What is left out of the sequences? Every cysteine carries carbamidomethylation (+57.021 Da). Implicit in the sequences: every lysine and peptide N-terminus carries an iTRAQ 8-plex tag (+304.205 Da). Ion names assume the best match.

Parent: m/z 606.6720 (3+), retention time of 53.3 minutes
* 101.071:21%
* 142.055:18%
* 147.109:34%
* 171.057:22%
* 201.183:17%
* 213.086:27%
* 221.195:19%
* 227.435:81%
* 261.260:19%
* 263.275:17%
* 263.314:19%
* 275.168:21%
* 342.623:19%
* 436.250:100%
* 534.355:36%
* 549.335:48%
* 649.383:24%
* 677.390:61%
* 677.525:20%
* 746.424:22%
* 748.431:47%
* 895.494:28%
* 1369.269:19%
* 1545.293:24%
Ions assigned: 101.071 -> imm. Q; 436.250 -> b(1); 549.335 -> b(2); 677.390 -> b(3); 746.424 -> y(4)-CH4SO; 748.431 -> b(4); 895.494 -> b(5)
Top hit: MLQAFLPDM[Oxidation]K
ID confidence: 98%
Other contenders: none
Modifications: oxidation on M9 | Molecular formula: C68[13C]14H136N18[15N]2O21S2 | Calculated mass: 1817.0041 Da | Error: -5.4 ppm | Explained intensity: 43% | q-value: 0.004 | Taxon: Capra hircus | Order taken from the database: L6-K10

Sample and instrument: The biological material was derived from Capra hircus. Conditions of this sample: strain: Anhui white goat; material: ovary; itraq mix: prepubertal and pubertal ovaries. Digestion enzyme: trypsin. For these measurements the instrument was Q Exactive HF.